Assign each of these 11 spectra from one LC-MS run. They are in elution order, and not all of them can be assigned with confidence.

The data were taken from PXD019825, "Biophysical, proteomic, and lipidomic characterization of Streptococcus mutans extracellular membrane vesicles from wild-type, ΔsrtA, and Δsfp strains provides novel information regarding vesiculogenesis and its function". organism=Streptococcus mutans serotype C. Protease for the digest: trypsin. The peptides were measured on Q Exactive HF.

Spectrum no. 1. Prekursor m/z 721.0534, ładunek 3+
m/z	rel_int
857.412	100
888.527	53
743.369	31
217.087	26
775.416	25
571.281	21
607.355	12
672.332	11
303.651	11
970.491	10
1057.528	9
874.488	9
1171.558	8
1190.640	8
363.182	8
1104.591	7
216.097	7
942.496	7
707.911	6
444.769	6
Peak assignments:
mz,ion
216.097,internal NT
363.182,b7-H2O^2
444.769,y8^2
571.281,b5
607.355,y5
672.332,b6
743.369,b7
857.412,b8
888.527,y8
942.496,a9
970.491,b9
1057.528,b10
1171.558,b11
1190.640,y11
Best hit: RGELDTANISNTPALFKANK as its M+1 isotope
Conf.: 0.90
PTMs: none
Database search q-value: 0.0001
Protein match: Peptide ABC transporter substrate-binding protein (IGS65_006550, A0AAX1K1D8)

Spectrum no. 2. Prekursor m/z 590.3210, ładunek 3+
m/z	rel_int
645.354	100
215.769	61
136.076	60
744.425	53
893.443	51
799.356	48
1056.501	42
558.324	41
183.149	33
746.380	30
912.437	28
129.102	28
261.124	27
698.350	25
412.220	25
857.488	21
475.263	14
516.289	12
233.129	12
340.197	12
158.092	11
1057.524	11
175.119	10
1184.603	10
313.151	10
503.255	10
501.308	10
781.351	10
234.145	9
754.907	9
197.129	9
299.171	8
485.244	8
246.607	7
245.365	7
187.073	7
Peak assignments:
mz,ion
129.102,y1-H2O
234.145,y2
313.151,internal SGPA
485.244,b5
501.308,y5
558.324,y6
645.354,y7
744.425,y8
781.351,b8-H2O
799.356,b8
912.437,b9
Best hit: LAN(+0.98)GQQGEIIVSGPAVSK
Conf.: 0.40
Competing matches: LANGQ(+0.98)QGEIIVSGPAVSK (0.30); LANGQQ(+0.98)GEIIVSGPAVSK (0.20)
Same sequence; the site is what is uncertain.
Protein match: D-alanine--D-alanyl carrier protein ligase (dltA, Q53526)

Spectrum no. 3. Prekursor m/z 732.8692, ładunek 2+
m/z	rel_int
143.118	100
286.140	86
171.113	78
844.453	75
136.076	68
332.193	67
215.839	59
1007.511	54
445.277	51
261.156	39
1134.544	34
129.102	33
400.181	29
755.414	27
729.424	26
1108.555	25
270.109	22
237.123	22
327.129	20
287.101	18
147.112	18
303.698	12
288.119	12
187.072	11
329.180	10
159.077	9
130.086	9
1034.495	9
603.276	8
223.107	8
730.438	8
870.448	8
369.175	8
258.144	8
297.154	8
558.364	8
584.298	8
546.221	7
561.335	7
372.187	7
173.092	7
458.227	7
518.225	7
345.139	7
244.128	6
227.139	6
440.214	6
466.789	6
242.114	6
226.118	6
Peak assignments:
mz,ion
129.102,y1-H2O
130.086,y1-NH3
136.076,Y immonium
143.118,a2
147.112,y1
159.077,internal DA-CO
171.113,b2
173.092,internal AT
187.072,internal DA
244.128,y2-NH3
258.144,a3
261.156,y2
270.109,internal DAT-H2O
286.140,b3
287.101,internal N(+0.98)GN
288.119,internal DAT
332.193,y3
400.181,internal N(+0.98)GNI
440.214,b5-H2O
445.277,y4
458.227,b5
558.364,y5
603.276,b6-H2O
729.424,y7
844.453,y8
1007.511,y9
1108.555,y10
Best hit: GLDATYN(+0.98)GNIIANK
Conf.: 0.99
PTMs: deamidation on N7
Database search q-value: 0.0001
Protein match: Adhesin (IGS65_004350, A0AAX1K4J4)

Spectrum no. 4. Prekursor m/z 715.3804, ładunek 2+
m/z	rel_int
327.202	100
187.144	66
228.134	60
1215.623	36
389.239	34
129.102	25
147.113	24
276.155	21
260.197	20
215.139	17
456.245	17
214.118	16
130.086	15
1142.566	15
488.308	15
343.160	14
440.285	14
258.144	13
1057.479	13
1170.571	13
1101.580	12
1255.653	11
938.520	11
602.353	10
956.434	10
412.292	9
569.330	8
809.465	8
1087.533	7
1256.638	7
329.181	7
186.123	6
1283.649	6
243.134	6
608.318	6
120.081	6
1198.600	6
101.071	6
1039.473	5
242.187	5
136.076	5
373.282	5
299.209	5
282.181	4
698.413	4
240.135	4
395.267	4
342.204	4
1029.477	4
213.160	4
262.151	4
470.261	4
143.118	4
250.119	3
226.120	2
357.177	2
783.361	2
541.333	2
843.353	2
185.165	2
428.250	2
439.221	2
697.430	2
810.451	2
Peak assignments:
mz,ion
129.102,y1-H2O
130.086,y1-NH3
136.076,Y immonium
147.113,y1
187.144,a2
215.139,b2
242.187,y2-H2O
260.197,y2
329.181,b3
373.282,y3
608.318,y10^2
938.520,y8
956.434,b8
1039.473,b9-H2O
1057.479,b9
1101.580,y9
1142.566,a10
1170.571,b10
1198.600,y10-NH3
1215.623,y10
1255.653,a11
1283.649,b11
Best hit: TINYEAIETLLK with a sodium ion in place of a proton (+21.982 Da) (unlocalised)
Conf.: 0.90

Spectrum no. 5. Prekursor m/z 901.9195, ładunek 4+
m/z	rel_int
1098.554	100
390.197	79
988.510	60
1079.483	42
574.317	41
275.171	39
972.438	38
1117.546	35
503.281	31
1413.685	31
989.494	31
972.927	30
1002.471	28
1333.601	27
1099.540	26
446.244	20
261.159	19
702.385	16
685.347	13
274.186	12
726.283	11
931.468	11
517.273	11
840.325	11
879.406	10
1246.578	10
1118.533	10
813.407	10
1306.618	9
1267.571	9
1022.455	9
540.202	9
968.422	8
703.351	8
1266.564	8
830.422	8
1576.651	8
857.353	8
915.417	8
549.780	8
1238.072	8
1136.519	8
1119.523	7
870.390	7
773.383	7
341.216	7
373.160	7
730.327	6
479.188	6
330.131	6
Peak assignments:
mz,ion
261.159,internal LF
275.171,y3
330.131,internal DVD
390.197,y4
503.281,y5
540.202,b5
574.317,y6
685.347,y7-NH3
702.385,y7
726.283,b6
813.407,y8-NH3
830.422,y8
840.325,b7
870.390,b15-H2O^2
879.406,b15^2
915.417,y18-NH3^2
931.468,y9
968.422,b8
972.438,b17^2
988.510,y10
1079.483,b19^2
1099.540,y11-H2O
1117.546,y11
1246.578,y12
1266.564,b11
1267.571,b11+i
1333.601,y13
Best hit: HGESEWNKANLFTGWADVDLSEEGTQQAIDAGK as its M+1 isotope
Conf.: 0.60
Competing matches: HGESEWNKAN(+0.98)LFTGWADVDLSEEGTQQAIDAGK (0.25)
A deamidated peptide is hard to tell from a heavier isotope of the unmodified one.
Protein match: 2,3-bisphosphoglycerate-dependent phosphoglycerate mutase (gpmA, P59161)

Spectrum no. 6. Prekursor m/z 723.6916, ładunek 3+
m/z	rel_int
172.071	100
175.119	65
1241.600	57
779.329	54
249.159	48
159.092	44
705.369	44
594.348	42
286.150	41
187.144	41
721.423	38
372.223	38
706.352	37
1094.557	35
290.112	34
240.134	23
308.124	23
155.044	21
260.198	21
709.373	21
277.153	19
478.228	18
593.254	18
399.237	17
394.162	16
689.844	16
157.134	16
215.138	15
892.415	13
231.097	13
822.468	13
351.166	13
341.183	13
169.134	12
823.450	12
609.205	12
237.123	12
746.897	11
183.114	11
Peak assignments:
mz,ion
155.044,b2-NH3
172.071,b2
187.144,y3^2
260.198,y2
394.162,internal TEY
689.844,y13^2
721.423,y7
1094.557,y11
1241.600,y12
Best hit: GNITEYLHFGNSN(+0.98)GGSFILK
Conf.: 0.75
Competing matches: GNITEYLHFGN(+0.98)SNGGSFILK (0.15)
Same sequence; the site is what is uncertain.
Protein match: Dipeptidase PepV (pepV, A0AAX1K3M4)

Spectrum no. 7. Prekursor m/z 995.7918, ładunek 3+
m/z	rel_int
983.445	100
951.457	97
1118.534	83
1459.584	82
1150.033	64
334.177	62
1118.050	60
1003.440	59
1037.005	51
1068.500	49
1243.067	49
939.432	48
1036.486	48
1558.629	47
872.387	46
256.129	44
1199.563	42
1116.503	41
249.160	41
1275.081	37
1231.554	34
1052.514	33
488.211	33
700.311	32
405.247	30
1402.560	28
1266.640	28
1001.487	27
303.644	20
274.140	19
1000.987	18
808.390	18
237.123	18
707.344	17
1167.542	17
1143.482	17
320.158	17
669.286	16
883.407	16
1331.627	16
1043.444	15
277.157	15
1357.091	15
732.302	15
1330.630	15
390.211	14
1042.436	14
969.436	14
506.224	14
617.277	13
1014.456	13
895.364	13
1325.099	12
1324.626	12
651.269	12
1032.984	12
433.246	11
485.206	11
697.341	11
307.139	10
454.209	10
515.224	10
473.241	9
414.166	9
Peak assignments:
mz,ion
256.129,b3-H2O
274.140,b3
334.177,internal YAV
390.211,y3
414.166,internal YSY
473.241,y4-CH4SO
506.224,b5-H2O
669.286,b6-H2O
700.311,y5
707.344,y6-CH4SO
808.390,y7-CH4SO
872.387,y7
939.432,y8-CH4SO
951.457,y18-CH4SO^2
983.445,y18^2
1000.987,y19-CH4SO^2
1001.487,y19-CH4SO^2+i
1003.440,y8
1032.984,y19^2
1052.514,y9-CH4SO
1068.500,y20^2
1116.503,y9
1150.033,y21^2
1199.563,y22-CH4SO^2
1231.554,y22^2
1266.640,y11-CH4SO
1275.081,y23^2
1330.630,y11
1331.627,y11+i
Best hit: TATYSYYAVPVAGSSDTLLMTAYM(+15.99)TNR, carrying a sodium ion in place of a proton (+21.982 Da) at an undetermined site
Conf.: 0.90
Protein match: Levansucrase (ftf, P11701)

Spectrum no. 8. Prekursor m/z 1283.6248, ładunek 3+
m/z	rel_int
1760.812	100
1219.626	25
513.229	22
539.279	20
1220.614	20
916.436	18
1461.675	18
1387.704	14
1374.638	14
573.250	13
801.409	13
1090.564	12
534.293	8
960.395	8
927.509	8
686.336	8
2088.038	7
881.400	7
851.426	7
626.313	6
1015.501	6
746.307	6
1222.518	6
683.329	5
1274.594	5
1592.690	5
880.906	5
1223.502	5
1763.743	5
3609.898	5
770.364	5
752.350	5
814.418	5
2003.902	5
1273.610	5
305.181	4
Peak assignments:
mz,ion
305.181,y3
513.229,internal PASGAE
534.293,internal KIYE
539.279,y5
573.250,b5
686.336,b6
801.409,y7
814.418,b7
880.906,y16^2
881.400,y16^2+i
916.436,y8
927.509,b8
1015.501,y9
1090.564,b9
1219.626,b10
1273.610,y11
1374.638,y12
1387.704,b12
1461.675,y13
1592.690,y14
1760.812,y16
2003.902,y19
2088.038,b20
Best hit: LSENEIKIYEPASGAELGSVPAMSTEEVDYVYASAK as its M+1 isotope
Conf.: 0.99
PTMs: none
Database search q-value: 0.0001
Protein match: NADP-dependent glyceraldehyde-3-phosphate dehydrogenase (gapN, Q59931)

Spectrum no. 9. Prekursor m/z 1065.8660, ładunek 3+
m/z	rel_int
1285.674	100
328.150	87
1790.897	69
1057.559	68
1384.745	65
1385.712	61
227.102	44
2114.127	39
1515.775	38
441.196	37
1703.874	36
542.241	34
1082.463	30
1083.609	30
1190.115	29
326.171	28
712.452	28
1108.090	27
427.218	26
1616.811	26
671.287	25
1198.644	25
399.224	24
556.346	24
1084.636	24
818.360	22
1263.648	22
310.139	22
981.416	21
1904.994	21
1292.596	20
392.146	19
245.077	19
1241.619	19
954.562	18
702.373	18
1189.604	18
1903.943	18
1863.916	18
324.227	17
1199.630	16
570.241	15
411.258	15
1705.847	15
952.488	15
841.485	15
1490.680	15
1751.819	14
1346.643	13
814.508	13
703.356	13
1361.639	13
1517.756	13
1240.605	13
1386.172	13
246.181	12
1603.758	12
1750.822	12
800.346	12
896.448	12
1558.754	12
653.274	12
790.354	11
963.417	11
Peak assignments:
mz,ion
227.102,internal PE
245.077,internal DQ(+0.98)
246.181,y2
310.139,b3-H2O
324.227,internal PLL
326.171,internal PEV
328.150,b3
392.146,internal DQ(+0.98)F
399.224,a4
411.258,internal PLLS
427.218,b4
441.196,internal PEVD
542.241,b5
556.346,y5
570.241,internal PEVDQ(+0.98)
653.274,b6-H2O
671.287,b6
712.452,y6
800.346,b7-H2O
818.360,b7
841.485,y7
952.488,y17^2
954.562,y8
963.417,b8-H2O
981.416,b8
1057.559,y19^2
1082.463,b9
1083.609,y9
1108.090,y20^2
1189.604,y21^2
1190.115,y21^2+i
1198.644,y10
1285.674,y11
1292.596,b11
1384.745,y12
1515.775,y13
1616.811,y14
1703.874,y15
1790.897,y16
1903.943,y17
2114.127,y19
Best hit: TPEVDQ(+0.98)FYTPLLSSTMVSDELERPNVVK
Conf.: 0.98
PTMs: deamidation on Q6
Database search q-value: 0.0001
Protein match: Levansucrase (ftf, P11701)

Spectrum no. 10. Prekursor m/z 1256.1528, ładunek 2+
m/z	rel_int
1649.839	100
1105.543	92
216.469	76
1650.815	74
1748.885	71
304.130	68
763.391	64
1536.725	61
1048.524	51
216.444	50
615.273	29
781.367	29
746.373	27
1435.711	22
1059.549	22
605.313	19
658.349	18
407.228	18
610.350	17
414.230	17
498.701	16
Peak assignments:
mz,ion
304.130,b3-H2O
414.230,internal KVDA
610.350,internal PGIKVD
746.373,b7-NH3
763.391,b7
781.367,y7
1048.524,y10
1059.549,b10-NH3
1105.543,y11
1435.711,y14
1536.725,y15
1649.839,y16
1748.885,y17
Best hit: GTYITNLVLTTTQGPGIKVDAN(+0.98)SF
Conf.: 0.80

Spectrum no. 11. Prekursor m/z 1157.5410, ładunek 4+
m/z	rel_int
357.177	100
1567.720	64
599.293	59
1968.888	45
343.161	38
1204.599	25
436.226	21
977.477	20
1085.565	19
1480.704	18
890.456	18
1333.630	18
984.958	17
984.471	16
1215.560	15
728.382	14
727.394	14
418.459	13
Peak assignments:
mz,ion
343.161,internal NEV
357.177,b3
436.226,y4
599.293,y5
727.394,y6
890.456,y7
977.477,y8
984.471,y17^2
1204.599,y10
1215.560,y21^2
1333.630,y11
1480.704,y12
1567.720,y13
Best hit: LNEVYLVESEFEKDGDLSEN(+0.98)SFLDGDISFENLSYKYGFGR as its M+1 isotope
Conf.: 0.60
Competing matches: LNEVYLVESEFEKDGDLSENSFLDGDISFENLSYKYGFGR as its M+2 isotope (0.15); LNEVYLVESEFEKDGDLSENSFLDGDISFEN(+0.98)LSYKYGFGR as its M+1 isotope (0.10)
A deamidated peptide is hard to tell from a heavier isotope of the unmodified one.
Protein match: Peptide cleavage/export ABC transporter (IGS65_006450, A0AAX1K0V4)